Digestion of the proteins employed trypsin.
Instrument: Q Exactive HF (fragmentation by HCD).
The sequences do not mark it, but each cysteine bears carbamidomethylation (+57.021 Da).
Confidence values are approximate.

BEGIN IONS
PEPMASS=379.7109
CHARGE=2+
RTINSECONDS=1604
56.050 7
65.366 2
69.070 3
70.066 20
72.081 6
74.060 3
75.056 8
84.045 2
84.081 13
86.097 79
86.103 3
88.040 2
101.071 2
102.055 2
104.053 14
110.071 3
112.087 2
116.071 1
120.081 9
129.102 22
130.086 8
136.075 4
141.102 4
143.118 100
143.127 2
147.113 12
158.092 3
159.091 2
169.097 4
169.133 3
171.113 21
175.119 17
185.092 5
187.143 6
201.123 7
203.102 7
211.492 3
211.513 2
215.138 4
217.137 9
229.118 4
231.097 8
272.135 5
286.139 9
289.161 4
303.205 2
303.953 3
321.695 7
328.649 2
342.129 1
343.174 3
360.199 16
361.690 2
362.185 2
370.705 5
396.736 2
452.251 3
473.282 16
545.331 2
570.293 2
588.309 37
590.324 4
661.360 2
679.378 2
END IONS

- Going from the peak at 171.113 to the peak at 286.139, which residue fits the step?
  The step is 115.026; aspartate (D) has residue mass 115.027 and matches it.

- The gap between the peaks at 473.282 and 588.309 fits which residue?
  Gap: 115.027 | Match: aspartate (D) | Residue mass: 115.027

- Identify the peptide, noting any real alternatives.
  GIDLANR
Est. probability: 99%

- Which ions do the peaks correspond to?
  y1 (175.119); y2 (289.161); y3 (360.199); y4 (473.282); y5 (588.309); b2 (171.113); b3 (286.139); y1-NH3 (158.092); y2-NH3 (272.135); y3-NH3 (343.174); y5-H2O (570.293); b5-H2O (452.251); a2 (143.118); precursor-H2O^2 (370.705); int(ID-CO) (201.123); int(ID) (229.118); imm L/I (86.097); imm D (88.040); imm R-NH3 (112.087)

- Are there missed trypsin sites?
  No missed sites.